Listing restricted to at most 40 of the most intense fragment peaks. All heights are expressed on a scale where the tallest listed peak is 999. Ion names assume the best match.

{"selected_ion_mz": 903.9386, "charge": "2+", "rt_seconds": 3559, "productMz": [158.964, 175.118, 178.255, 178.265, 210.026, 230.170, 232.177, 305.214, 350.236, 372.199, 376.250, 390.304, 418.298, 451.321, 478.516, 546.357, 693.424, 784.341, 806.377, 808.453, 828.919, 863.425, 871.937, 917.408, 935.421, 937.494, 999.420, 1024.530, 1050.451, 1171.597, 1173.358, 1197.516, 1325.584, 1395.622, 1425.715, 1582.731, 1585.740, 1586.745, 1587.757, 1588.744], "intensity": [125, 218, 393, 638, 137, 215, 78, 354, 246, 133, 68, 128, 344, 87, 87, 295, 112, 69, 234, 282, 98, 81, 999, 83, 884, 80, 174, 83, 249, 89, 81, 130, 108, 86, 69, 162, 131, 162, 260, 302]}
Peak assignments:
- 175.118: y1 +R
- 999.420: y8
- 418.298: b1 +[+304.2071]-I
- 546.357: b2 +Q
- 693.424: b3 +F
- 808.453: b4 +N[+0.9840]
- 937.494: b5 +E
- 1024.530: b6 +S
- 1171.597: b7 +F
- 372.199: y3-CH4SO
- 806.377: y7-CH4SO
- 935.421: y8-CH4SO
- 1050.451: y9-CH4SO
- 1197.516: y10-CH4SO
- 1325.584: y11-CH4SO
- 390.304: a1
- 871.937: p-CH4SO++
- 305.214: cleaved tag
Leading candidate: [+304.2071]-IQFN[+0.9840]ESFAEM[+15.9949]NR
How sure: 0.99
Modifications: a TMTpro tag on the N-terminus, deamidation on N4 and oxidation on M10 | Formula: C72[13C]7H120N18[15N]2O26S | Theoretical neutral mass: 1805.8579 Da | Precursor error: +2.6 ppm | Intensity explained: 57% | Backbone bonds with an ion: 8 of 11 | Organism: Mus musculus | Order not fixed by the main ion series: A8-N11

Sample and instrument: The specimen is from Mus musculus. Sample details: material: heart. Proteolysis was carried out with trypsin. Mass spectrometer Orbitrap Fusion Lumos, fragmentation HCD.